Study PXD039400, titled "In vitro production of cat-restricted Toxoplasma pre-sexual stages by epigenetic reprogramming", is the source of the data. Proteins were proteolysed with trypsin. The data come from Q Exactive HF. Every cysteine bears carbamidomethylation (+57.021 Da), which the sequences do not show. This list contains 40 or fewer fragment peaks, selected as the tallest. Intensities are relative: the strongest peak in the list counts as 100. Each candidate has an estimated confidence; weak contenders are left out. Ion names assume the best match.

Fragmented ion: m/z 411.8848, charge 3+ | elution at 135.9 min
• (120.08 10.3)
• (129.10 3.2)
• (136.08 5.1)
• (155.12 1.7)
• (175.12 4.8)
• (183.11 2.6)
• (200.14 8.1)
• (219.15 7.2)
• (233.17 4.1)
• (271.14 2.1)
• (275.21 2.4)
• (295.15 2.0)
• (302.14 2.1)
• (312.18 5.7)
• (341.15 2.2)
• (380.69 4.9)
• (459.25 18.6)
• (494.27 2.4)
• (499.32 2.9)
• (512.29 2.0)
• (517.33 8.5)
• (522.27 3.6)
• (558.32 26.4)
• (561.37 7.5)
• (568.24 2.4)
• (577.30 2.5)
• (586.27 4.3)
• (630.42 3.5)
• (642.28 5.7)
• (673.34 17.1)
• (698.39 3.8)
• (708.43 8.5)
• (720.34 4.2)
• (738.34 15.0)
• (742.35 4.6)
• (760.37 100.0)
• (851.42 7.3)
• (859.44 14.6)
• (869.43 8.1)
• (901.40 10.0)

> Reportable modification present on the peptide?
The answer is no.

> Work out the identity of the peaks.
175.12	y1+ +R
312.18	y2+ +H
459.25	y3+ +F
558.32	y4+ +V
673.34	y5+ +D
760.37	y6+ +S
380.69	y6++
859.44	y7+ +V
295.15	y2-NH3+
271.14	y4-NH3++
200.14	a2+
302.14	internal-VSD
120.08	F immonium

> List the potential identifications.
{"NLFVSDVFHR": "very strong"}